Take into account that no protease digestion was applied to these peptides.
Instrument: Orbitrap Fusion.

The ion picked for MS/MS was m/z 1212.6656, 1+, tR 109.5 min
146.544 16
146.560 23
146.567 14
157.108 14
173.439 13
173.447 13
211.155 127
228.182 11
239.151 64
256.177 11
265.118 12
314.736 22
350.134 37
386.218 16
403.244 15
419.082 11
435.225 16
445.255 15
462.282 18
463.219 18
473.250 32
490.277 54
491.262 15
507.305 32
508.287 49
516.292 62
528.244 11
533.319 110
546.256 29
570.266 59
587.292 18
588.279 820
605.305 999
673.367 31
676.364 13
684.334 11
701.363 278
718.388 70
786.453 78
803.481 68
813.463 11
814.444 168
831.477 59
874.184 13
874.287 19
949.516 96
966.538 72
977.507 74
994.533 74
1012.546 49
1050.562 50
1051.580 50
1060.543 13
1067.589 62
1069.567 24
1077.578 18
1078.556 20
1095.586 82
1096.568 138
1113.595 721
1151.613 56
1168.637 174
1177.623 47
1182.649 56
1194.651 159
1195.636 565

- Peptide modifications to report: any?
  No, there is none to report.

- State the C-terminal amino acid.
  Valine (V)

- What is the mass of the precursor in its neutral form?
  1211.658 Da; that is (m/z − 1.00728) times 1.

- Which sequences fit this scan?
  1) RVFSDIIYTV [firm]

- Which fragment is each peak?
  a2 at 228.182, b2 at 256.177, int(YT) at 265.118, int(FSD) at 350.134, b3 at 403.244, a4 at 462.282, int(FSDI) at 463.219, b4 at 490.277, b5-H2O at 587.292, b5-NH3 at 588.279, b5 at 605.305, b6-NH3 at 701.363, b6 at 718.388, a7 at 803.481, b7-H2O at 813.463, b7-NH3 at 814.444, b7 at 831.477, a8 at 966.538, b8-NH3 at 977.507, b8 at 994.533, a9 at 1067.589, b9-H2O at 1077.578, b9-NH3 at 1078.556, b9 at 1095.586, parent-H2O at 1194.651, parent-NH3 at 1195.636

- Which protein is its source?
  THO complex subunit 2 (THOC2, Q8NI27), residues 1019 to 1028.

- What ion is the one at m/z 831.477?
  It is b7 at m/z 831.477: the first 7 residues (RVFSDII), charge 1+.

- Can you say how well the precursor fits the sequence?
  The calculated m/z is 1212.6623, so the error is +2.7 ppm.